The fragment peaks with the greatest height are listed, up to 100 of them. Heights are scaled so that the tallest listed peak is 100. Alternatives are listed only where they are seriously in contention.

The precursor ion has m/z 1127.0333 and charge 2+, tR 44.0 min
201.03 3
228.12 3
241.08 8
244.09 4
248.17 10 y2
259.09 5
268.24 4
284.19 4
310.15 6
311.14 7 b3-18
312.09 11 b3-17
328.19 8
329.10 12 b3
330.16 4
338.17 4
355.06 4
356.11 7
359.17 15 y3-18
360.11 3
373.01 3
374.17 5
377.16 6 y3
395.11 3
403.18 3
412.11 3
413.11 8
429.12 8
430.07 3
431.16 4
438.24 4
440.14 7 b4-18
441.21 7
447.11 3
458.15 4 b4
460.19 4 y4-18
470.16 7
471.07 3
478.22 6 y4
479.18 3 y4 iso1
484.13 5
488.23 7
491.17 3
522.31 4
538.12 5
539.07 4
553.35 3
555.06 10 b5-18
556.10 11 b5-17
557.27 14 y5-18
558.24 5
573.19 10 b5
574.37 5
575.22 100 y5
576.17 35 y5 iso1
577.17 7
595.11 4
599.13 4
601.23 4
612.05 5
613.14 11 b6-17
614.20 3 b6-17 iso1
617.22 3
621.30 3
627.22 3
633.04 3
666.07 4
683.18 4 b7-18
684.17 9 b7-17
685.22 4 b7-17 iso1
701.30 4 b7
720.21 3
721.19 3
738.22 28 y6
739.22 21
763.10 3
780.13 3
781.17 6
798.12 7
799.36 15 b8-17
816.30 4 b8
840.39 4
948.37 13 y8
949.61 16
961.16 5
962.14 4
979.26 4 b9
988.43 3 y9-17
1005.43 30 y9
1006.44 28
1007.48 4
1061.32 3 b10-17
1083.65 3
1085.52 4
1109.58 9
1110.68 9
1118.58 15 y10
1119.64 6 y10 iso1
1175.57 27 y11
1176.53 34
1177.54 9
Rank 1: QAEEDGADYVGLGPIYPTETK
Certainty: about even, 50%
Lower-ranked matches: QAEEDGADYVGIGPIYPTETK (about even, 50%)
These differ only by I and L, which have the same mass.
Measured neutral mass: 2252.052 Da

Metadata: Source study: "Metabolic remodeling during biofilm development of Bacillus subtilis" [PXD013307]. organism=Bacillus subtilis subsp. subtilis NCIB 3610 = ATCC 6051 = DSM 10. Recorded for this sample: strain: NCIB 3610; material: pellicle biofilm cells; time: 28 h. Protease: trypsin. The experiment used HCD for fragmentation. The fragment scans are low resolution (about ±0.5 m/z).